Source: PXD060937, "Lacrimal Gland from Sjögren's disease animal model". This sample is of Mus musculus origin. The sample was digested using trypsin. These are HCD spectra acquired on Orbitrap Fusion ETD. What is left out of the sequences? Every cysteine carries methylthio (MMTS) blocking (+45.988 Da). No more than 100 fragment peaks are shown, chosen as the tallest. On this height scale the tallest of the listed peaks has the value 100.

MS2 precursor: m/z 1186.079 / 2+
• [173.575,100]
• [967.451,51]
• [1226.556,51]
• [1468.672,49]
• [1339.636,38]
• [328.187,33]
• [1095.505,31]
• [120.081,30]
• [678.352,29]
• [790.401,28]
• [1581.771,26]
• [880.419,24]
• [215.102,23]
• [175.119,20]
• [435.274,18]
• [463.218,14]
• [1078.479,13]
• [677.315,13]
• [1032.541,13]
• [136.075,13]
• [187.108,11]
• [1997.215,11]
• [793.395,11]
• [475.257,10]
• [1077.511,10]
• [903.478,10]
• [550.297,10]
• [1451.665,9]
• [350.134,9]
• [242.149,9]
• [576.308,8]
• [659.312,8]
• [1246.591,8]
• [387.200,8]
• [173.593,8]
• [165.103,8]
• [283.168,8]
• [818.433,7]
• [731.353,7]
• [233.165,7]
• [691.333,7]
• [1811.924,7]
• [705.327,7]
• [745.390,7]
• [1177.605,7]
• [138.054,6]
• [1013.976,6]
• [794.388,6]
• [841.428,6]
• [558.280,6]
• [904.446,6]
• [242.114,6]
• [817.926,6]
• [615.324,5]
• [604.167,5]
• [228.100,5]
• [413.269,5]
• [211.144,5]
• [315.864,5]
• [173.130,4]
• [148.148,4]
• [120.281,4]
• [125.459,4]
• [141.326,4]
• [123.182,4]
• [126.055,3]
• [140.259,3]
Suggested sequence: DVLFSDLIELMQSSDQDFLR
Assignment confidence: 0.99
Molecular formula: C104H163N25O36S
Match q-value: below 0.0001
Protein: Unconventional myosin-If (Myo1f, P70248)
Species: Mus musculus
Precursor neutral mass: 2370.143 Da
Residues the ladder does not order: D1-V2, S5-D6, F18-L19
Fragment ions: 120.081 is F immonium, 175.119 is y(1)+, 187.108 is a(2)+, 215.102 is b(2)+, 328.187 is b(3)+, 350.134 is FSD internal, 435.274 is y(3)+, 463.218 is LFSD internal, 475.257 is b(4)+, 550.297 is y(4)+, 659.312 is b(6)-H2O+, 677.315 is b(6)+, 678.352 is y(5)+, 790.401 is b(7)+, 793.395 is y(6)+, 880.419 is y(7)+, 903.478 is b(8)+, 967.451 is y(8)+, 1013.976 is y(17)-NH3++, 1032.541 is b(9)+, 1077.511 is y(9)-H2O+, 1078.479 is y(9)-NH3+, 1095.505 is y(9)+, 1226.556 is y(10)+, 1339.636 is y(11)+, 1451.665 is y(12)-NH3+, 1468.672 is y(12)+, 1581.771 is y(13)+